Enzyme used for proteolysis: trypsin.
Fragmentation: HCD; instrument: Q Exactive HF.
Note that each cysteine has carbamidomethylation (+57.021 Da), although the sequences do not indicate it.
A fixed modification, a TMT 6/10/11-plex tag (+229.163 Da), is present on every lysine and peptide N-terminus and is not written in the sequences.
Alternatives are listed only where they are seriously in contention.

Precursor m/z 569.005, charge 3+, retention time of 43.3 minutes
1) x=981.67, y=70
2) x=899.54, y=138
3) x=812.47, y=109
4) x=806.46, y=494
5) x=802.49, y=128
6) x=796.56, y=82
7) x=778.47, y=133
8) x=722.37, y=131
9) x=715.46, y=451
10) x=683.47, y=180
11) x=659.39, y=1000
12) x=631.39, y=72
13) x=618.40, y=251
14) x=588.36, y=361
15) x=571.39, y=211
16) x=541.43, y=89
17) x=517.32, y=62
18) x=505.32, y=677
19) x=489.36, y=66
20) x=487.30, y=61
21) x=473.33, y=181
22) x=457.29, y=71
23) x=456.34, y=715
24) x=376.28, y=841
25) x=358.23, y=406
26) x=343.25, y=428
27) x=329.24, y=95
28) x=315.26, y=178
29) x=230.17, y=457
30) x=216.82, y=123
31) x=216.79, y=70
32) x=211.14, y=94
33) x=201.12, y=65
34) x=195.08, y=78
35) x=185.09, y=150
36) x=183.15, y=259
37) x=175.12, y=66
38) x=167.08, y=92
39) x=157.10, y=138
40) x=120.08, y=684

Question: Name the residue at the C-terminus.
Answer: K = lysine.

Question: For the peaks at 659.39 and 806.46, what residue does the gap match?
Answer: Taking the difference yields 147.07, in agreement with phenylalanine (F), residue mass 147.07.

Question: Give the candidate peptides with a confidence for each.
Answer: {"VTSAAFPSPIEK": "99%"}

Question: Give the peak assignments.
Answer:
120.08	imm. F
157.10	int PS-CO
167.08	int PS-H2O
183.15	int PI-CO
185.09	int PS
211.14	int PI
230.17	tag ion
329.24	b(1)
358.23	y(4) 2+
376.28	y(1)
487.30	y(2)-H2O
505.32	y(2)
517.32	b(3)
588.36	b(4)
618.40	y(3)
659.39	b(5)
715.46	y(4)
778.47	a(6)
802.49	y(5)
806.46	b(6)
899.54	y(6)

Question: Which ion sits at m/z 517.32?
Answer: The peak at m/z 517.32 is assigned to b(3), which represents the first 3 residues (VTS), charge 1+.

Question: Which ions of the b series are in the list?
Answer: b1, b3, b4, b5 and b6.